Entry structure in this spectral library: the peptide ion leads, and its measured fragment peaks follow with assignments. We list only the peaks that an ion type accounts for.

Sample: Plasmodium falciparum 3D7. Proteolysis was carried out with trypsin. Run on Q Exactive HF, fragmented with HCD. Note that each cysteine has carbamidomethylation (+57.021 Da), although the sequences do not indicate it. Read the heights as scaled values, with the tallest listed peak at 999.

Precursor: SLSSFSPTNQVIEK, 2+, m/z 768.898
120.081	398	imm(F)
129.102	115	y1-H2O
130.086	57	y1-NH3
147.076	35	int SS-CO
147.113	94	y1
157.061	51	int SS-H2O
173.128	999	a2
175.071	71	int SS
199.107	36	int PT
201.123	510	b2
207.112	124	int SF-CO
215.139	42	int IE-CO
217.097	36	int SF-H2O
235.107	110	int SF
243.108	75	int NQ
243.134	53	int IE
258.145	112	y2-H2O
270.145	162	b3-H2O
276.157	87	y2
288.154	86	b3
295.140	37	int PTN-H2O
304.129	167	int SSF-H2O
313.150	87	int PTN
322.138	67	int SSF
342.175	58	int NQV
357.176	72	b4-H2O
389.240	108	y3
400.184	30	int SPTN
441.209	230	int PTNQ
464.760	56	y8++
488.305	91	y4
540.278	189	int PTNQV
616.365	43	y5
730.414	63	y6
831.459	57	y7
911.482	32	y8-NH3
928.508	327	y8
1015.539	197	y9
1336.672	40	y12
P(correct): 99%

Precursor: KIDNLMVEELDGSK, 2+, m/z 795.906
129.102	999	y1-H2O
130.086	207	y1-NH3
147.113	258	y1
224.174	54	b2-H2O
234.144	82	y2
242.186	49	b2
291.165	326	y3
339.200	50	b3-H2O
343.162	228	int IDN
357.211	127	b3
358.161	112	int VEE
406.192	150	y4
454.229	88	b4-NH3
474.202	59	int DNLM
519.274	124	y5
567.313	73	b5-NH3
648.314	110	y6
759.355	56	y7-H2O
777.365	175	y7
876.421	115	y8
1007.467	215	y9
1120.561	62	y10
1234.582	58	y11
1349.605	72	y12
P(correct): 99%

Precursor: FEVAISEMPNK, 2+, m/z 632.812
102.055	151	imm(E)
120.081	999	imm(F)
129.102	400	y1-H2O
130.086	175	y1-NH3
143.117	99	int VA-CO
147.112	258	y1
171.112	98	int VA
183.112	49	int IS-H2O
185.127	59	int AI
201.123	92	int IS
212.103	132	int PN
249.122	571	a2
261.155	128	y2
277.117	715	b2
341.182	81	y3-NH3
358.208	619	y3
376.188	138	b3
489.248	149	y4
705.325	281	y6
818.412	200	y7
889.433	159	y8
988.507	100	y9
P(correct): 90%

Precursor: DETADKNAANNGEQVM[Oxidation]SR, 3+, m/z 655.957
175.119	245	y1
186.087	107	int NA
187.072	72	int AD
217.082	999	a2
229.094	68	int NN
243.145	110	int KN
244.131	109	int DK
245.077	752	b2
245.125	93	y2-NH3
262.151	270	y2
288.121	73	int TAD
309.656	83	y5-H2O++
328.114	218	b3-H2O
345.189	190	y3-CH4SO
346.125	186	b3
399.152	80	b4-H2O
409.186	410	y3
429.208	99	int ADKN
444.257	342	y4-CH4SO
508.257	400	y4
572.315	537	y5-CH4SO
619.291	114	y5-NH3
636.313	513	y5
660.282	87	b6
701.361	183	y6-CH4SO
757.307	73	b7-NH3
758.385	417	y7-CH4SO
765.360	156	y6
766.341	92	y14-H2O++
774.326	107	b7
822.379	353	y7
845.374	152	b8
872.427	171	y8-CH4SO
916.401	92	b9
936.414	89	y8
986.461	215	y9-CH4SO
1030.437	82	b10
1050.464	110	y9
P(correct): 99%

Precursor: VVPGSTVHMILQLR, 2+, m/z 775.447
110.071	413	imm(H)
155.081	159	int PG
158.092	81	y1-NH3
171.149	340	a2
175.119	298	y1
199.144	81	b2
224.102	89	int PGS-H2O
242.114	148	int PGS
288.203	75	y2
343.161	195	int PGST
416.260	95	y3
442.227	77	int PGSTV
455.766	221	y7++
529.345	181	y4
579.287	183	int PGSTVH
627.852	103	y11++
642.427	285	y5
676.378	999	y12++
773.468	584	y6
910.528	924	y7
1009.602	234	y8
1197.677	70	y10
1254.693	161	y11
1351.748	450	y12
P(correct): 99%